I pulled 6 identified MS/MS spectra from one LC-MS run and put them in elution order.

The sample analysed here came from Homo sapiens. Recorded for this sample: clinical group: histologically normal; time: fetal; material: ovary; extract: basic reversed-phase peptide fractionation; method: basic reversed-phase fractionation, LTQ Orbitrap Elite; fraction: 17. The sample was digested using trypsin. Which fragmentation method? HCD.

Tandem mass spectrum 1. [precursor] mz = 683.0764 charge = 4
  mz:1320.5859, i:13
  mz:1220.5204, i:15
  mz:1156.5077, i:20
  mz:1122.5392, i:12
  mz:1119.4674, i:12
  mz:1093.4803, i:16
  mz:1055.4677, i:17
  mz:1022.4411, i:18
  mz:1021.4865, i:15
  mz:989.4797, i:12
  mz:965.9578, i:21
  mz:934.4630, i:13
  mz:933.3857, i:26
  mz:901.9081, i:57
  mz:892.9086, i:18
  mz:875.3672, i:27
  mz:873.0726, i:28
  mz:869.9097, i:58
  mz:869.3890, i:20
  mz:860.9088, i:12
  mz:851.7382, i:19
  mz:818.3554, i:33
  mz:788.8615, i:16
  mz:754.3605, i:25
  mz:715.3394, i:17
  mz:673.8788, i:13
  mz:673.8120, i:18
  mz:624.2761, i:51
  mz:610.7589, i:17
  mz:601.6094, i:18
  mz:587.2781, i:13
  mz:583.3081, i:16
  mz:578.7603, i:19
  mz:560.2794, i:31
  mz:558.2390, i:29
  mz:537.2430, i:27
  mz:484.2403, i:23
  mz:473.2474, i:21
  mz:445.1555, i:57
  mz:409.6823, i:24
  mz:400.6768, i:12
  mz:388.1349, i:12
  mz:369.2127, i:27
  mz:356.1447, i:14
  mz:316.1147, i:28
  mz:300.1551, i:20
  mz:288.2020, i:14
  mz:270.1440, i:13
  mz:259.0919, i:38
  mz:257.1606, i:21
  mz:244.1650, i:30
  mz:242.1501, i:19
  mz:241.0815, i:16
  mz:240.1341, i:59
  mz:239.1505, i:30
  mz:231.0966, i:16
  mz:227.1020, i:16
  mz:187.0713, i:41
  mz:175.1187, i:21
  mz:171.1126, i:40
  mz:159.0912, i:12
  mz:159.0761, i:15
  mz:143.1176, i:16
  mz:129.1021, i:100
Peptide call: IGEEEIQKPEEKVTWDGHSGSM(ox)AR
Est. probability: 99%
Molecular formula: C115H181N33O42S; Calculated monoisotopic mass: 2728.2763 Da; Intensity explained: 56%; Protein's organism: Homo sapiens
Annotation:
175.1187 → y(1)
537.2430 → y(5)
624.2761 → y(6)
818.3554 → y(8)
409.6823 → y(8)++
933.3857 → y(9)
1119.4674 → y(10)
1220.5204 → y(11)
610.7589 → y(11)++
788.8615 → y(14)++
901.9081 → y(16)++
601.6094 → y(16)+++
965.9578 → y(17)++
171.1126 → b(2)
300.1551 → b(3)
558.2390 → b(5)
473.2474 → y(5)-CH4SO
560.2794 → y(6)-CH4SO
754.3605 → y(8)-CH4SO
400.6768 → y(8)-H2O++
869.3890 → y(9)-CH4SO
1055.4677 → y(10)-CH4SO
1156.5077 → y(11)-CH4SO
578.7603 → y(11)-CH4SO++
715.3394 → y(13)-H2O++
869.9097 → y(16)-CH4SO++
892.9086 → y(16)-H2O++
143.1176 → a(2)
316.1147 → internal GEE
356.1447 → internal PEE
388.1349 → internal EEE
445.1555 → internal GEEE
484.2403 → internal KPEE
583.3081 → internal PEEKV
159.0912 → imm W

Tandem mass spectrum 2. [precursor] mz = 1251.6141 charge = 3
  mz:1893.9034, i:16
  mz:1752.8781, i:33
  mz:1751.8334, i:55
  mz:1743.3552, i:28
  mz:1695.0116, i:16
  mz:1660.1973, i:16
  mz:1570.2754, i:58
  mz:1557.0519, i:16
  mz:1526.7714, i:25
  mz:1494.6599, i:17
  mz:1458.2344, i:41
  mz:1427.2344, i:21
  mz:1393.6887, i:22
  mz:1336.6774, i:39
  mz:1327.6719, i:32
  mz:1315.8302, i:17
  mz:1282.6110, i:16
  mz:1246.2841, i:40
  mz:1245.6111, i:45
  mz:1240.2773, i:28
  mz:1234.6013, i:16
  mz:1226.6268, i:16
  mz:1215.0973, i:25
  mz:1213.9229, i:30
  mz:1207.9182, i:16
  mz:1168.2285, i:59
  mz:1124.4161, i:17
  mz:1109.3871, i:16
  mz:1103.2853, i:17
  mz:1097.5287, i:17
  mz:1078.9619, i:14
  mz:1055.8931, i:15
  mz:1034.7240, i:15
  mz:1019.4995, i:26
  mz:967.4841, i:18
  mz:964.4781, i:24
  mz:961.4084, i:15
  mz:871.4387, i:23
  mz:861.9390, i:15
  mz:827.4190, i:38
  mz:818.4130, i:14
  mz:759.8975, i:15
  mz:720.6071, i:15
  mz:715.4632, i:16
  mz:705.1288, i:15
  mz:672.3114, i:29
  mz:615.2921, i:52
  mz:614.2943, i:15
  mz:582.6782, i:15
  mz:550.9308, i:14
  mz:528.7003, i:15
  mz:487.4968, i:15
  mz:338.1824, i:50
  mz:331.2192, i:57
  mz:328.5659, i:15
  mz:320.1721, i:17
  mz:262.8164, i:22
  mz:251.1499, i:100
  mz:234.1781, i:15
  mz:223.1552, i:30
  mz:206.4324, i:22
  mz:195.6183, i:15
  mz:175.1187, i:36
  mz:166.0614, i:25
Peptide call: LHSFESHKDEIFQVQWSPHNETILASSGTDRR picked at isotope +1
Est. probability: 90%
Molecular formula: C164H247N49O53; Calculated monoisotopic mass: 3750.8139 Da; Intensity explained: 32%; Protein's organism: Homo sapiens
Annotation:
175.1187 → y(1)
331.2192 → y(2)
827.4190 → y(15)++
1215.0973 → y(21)++
1393.6887 → y(24)++
251.1499 → b(2)
338.1824 → b(3)
614.2943 → b(5)
818.4130 → y(15)-H2O++
1019.4995 → y(18)-NH3++
320.1721 → b(3)-H2O
223.1552 → a(2)
1245.6111 → prec-NH3+++
615.2921 → b(5) 13C

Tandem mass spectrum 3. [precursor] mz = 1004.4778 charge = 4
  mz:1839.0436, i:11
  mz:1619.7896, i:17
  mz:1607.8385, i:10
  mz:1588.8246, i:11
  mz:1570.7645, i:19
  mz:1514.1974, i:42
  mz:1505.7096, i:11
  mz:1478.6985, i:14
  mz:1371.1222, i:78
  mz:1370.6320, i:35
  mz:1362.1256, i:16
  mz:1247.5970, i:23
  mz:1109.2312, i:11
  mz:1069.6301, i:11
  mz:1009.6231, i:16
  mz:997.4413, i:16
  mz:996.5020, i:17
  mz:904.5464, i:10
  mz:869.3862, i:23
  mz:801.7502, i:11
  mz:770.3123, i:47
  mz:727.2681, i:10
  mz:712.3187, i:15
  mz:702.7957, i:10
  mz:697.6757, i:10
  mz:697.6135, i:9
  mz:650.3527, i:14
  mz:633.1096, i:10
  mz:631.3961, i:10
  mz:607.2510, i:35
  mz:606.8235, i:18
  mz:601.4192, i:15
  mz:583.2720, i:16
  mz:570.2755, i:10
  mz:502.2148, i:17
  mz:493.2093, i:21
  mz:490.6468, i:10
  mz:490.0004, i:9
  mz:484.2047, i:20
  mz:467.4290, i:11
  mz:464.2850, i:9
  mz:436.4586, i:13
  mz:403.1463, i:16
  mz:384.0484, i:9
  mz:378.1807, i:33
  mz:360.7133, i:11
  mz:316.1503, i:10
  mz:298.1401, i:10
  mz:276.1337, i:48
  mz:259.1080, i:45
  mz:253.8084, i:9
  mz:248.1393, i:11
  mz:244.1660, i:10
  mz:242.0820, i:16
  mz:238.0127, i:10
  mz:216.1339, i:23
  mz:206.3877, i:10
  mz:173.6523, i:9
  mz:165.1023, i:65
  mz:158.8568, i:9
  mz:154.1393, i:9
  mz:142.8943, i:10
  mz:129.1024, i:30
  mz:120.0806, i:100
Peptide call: FQGEDTVVIASKPYAFDRVFQSSTSQEQVYNDC(cam)AK
Est. probability: 90%
Molecular formula: C176H264N46O60S; Calculated monoisotopic mass: 4013.8742 Da; Intensity explained: 48%; Protein's organism: Homo sapiens
Annotation:
378.1807 → y(3)
493.2093 → y(4)
607.2510 → y(5)
770.3123 → y(6)
869.3862 → y(7)
997.4413 → y(8)
1370.6320 → y(23)++
1619.7896 → y(28)++
276.1337 → b(2)
129.1024 → y(1)-H2O
1362.1256 → y(23)-NH3++
259.1080 → b(2)-NH3
1588.8246 → b(15)-H2O
248.1393 → a(2)
298.1401 → internal DTV-H2O
316.1503 → internal DTV
403.1463 → internal GEDT
120.0806 → imm F
1371.1222 → y(23)++ 13C

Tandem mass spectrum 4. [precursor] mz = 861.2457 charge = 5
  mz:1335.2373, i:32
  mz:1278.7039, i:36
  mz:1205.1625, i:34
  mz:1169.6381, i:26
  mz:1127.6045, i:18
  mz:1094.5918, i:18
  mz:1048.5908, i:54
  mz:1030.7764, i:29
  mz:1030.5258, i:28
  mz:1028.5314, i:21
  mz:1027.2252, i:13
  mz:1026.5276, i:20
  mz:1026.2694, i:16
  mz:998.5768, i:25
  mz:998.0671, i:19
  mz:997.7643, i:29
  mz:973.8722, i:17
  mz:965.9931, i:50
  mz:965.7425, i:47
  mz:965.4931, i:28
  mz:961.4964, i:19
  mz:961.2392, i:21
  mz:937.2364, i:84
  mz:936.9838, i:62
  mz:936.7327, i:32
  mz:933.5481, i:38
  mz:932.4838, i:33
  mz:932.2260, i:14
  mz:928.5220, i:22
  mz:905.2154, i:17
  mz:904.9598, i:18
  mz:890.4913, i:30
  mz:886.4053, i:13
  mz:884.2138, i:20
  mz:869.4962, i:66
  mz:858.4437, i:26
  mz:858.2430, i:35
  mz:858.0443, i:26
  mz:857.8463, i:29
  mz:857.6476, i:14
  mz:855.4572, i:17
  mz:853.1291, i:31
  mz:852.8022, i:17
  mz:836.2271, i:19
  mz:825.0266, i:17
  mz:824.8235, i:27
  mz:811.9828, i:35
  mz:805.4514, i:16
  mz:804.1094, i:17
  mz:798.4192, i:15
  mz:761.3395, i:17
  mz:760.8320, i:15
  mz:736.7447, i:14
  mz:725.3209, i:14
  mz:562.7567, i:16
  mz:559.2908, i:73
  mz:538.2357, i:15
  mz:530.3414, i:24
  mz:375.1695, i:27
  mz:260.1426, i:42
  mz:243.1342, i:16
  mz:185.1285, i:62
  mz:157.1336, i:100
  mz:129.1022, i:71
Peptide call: AIMKDPDDHTVC(cam)HLLFANQTEKDILLRPELEELRNK
Est. probability: 99%
Molecular formula: C187H305N53O59S2; Calculated monoisotopic mass: 4301.1937 Da; Intensity explained: 58%; Protein's organism: Homo sapiens
Annotation:
530.3414 → y(4)
1127.6045 → y(9)
811.9828 → y(13)++
869.4962 → y(14)++
933.5481 → y(15)++
998.0671 → y(16)++
1048.5908 → y(17)++
1169.6381 → y(19)++
1205.1625 → y(20)++
1278.7039 → y(21)++
852.8022 → y(21)+++
1335.2373 → y(22)++
890.4913 → y(22)+++
973.8722 → y(24)+++
1027.2252 → y(25)+++
185.1285 → b(2)
559.2908 → b(5)
886.4053 → b(8)
562.7567 → b(10)++
760.8320 → b(13)++
129.1022 → y(1)-H2O
157.1336 → a(2)
857.6476 → prec-H2O^5
857.8463 → prec-NH3^5
243.1342 → internal EL
260.1426 → internal MK
375.1695 → internal MKD
761.3395 → b(13)++ 13C
853.1291 → y(21)+++ 13C
858.0443 → prec-NH3^5 13C
858.2430 → prec-NH3^5 13C2
858.4437 → prec-NH3^5 13C3
998.5768 → y(16)++ 13C

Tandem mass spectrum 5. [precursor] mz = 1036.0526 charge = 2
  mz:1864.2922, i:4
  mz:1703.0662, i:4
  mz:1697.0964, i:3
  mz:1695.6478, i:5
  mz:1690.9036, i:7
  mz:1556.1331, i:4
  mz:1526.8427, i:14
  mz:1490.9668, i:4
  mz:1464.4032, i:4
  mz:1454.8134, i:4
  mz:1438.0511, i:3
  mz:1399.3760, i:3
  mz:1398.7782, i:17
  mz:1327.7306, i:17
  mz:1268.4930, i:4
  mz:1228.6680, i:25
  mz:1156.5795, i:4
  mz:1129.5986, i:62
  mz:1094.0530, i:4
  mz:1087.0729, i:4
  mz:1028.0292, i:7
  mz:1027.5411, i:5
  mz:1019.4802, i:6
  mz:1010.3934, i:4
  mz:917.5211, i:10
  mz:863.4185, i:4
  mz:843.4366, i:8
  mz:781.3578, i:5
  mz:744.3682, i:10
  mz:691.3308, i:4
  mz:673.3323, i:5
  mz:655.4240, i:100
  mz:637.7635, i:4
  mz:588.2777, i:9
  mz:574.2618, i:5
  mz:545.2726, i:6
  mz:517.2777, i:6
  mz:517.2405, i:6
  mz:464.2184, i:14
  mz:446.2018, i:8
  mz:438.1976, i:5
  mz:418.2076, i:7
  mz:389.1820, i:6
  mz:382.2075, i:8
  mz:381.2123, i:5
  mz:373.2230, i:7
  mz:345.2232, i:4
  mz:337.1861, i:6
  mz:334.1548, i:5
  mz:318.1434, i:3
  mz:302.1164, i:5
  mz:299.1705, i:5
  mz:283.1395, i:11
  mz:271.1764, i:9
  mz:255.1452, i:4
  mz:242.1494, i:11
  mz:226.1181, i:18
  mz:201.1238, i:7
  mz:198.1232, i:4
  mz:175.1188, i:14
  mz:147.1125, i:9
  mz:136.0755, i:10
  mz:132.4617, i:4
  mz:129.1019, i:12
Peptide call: VGPQYQAVVPDFDPAKLAR
Est. probability: 99%
Molecular formula: C95H147N25O27; Calculated monoisotopic mass: 2070.0898 Da; Intensity explained: 66%; Protein's organism: Homo sapiens
Annotation:
175.1188 → y(1)
655.4240 → y(6)
917.5211 → y(8)
1129.5986 → y(10)
1228.6680 → y(11)
1327.7306 → y(12)
1398.7782 → y(13)
1526.8427 → y(14)
382.2075 → b(4)
545.2726 → b(5)
673.3323 → b(6)
744.3682 → b(7)
843.4366 → b(8)
129.1019 → a(2)
517.2777 → a(5)
1027.5411 → prec-NH3++
198.1232 → internal PQ-CO
226.1181 → internal PQ
283.1395 → internal GPQ
299.1705 → internal QAV
389.1820 → internal PQY
446.2018 → internal GPQY
517.2405 → internal PQYQ
588.2777 → internal PQYQA
136.0755 → imm Y

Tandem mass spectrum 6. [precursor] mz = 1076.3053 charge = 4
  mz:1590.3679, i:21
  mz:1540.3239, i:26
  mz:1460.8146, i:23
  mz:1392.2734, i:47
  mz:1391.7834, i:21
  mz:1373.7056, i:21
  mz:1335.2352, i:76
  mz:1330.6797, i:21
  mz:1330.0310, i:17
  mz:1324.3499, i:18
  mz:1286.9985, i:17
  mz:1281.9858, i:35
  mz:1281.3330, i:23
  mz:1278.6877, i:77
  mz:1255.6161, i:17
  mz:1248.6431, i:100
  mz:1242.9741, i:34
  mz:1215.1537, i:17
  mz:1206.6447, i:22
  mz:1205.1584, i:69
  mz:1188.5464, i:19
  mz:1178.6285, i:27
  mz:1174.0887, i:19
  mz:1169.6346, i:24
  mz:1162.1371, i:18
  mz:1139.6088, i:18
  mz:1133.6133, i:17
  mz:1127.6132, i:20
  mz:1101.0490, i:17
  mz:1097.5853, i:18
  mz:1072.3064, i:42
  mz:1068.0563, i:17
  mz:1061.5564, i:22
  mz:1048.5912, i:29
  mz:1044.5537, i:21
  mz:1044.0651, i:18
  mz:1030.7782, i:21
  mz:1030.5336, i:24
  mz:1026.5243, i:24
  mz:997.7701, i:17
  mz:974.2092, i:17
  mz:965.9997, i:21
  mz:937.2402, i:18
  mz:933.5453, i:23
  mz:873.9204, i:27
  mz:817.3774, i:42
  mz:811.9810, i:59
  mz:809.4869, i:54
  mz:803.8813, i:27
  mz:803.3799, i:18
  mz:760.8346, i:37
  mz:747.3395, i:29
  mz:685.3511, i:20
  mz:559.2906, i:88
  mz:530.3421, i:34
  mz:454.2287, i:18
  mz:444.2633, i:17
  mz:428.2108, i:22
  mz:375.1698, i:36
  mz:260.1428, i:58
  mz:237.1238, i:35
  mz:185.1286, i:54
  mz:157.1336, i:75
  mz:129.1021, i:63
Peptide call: AIMKDPDDHTVC(cam)HLLFANQTEKDILLRPELEELRNK
Est. probability: 90%
Molecular formula: C187H305N53O59S2; Calculated monoisotopic mass: 4301.1937 Da; Intensity explained: 56%; Protein's organism: Homo sapiens
Annotation:
530.3421 → y(4)
1127.6132 → y(9)
811.9810 → y(13)++
933.5453 → y(15)++
1048.5912 → y(17)++
1169.6346 → y(19)++
1205.1584 → y(20)++
1278.6877 → y(21)++
1335.2352 → y(22)++
1391.7834 → y(23)++
1540.3239 → y(25)++
1139.6088 → y(28)+++
1248.6431 → y(31)+++
1286.9985 → y(32)+++
185.1286 → b(2)
444.2633 → b(4)
559.2906 → b(5)
760.8346 → b(13)++
817.3774 → b(14)++
873.9204 → b(15)++
129.1021 → y(1)-H2O
157.1336 → a(2)
260.1428 → internal MK
375.1698 → internal MKD
1392.2734 → y(23)++ 13C